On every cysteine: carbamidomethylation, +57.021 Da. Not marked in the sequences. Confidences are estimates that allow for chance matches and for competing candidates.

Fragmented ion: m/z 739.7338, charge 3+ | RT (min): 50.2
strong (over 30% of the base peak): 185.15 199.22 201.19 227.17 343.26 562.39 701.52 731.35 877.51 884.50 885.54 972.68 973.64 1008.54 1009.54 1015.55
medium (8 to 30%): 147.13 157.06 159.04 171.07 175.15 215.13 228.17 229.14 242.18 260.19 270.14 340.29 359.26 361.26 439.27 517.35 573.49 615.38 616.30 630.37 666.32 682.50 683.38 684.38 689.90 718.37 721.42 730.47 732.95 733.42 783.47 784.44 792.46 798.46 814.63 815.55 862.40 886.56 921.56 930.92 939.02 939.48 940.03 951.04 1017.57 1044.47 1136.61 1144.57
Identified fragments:
147.13	y1
359.26	y3
573.49	y5
701.52	y6
814.63	y7
885.54	y8
972.68	y9
157.06	b2
270.14	b3
730.47	b7
684.38	y6-NH3
242.18	a3
815.55	y7 M+1
886.56	y8 M+1
973.64	y9 M+1
Rank 1: GVIVCNSSDEAISAIQTILVK - near certain, 99%
Elemental formula: C95H165N25O33S
Monoisotopic mass: 2216.1722 Da
Error: +3.3 ppm
Explained intensity: 25%
Taxon: Nitrosopumilus maritimus
Stretches of unproven order: G1-V2, V4-S7, S8-I12, T17-I18, L19-V20

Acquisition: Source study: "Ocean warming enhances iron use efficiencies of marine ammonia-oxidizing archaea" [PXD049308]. Source species: Nitrosopumilus maritimus SCM1. The proteins had been digested by trypsin. For these measurements the instrument was Orbitrap Fusion. Fragment masses are of low resolution, good to about 0.5 m/z.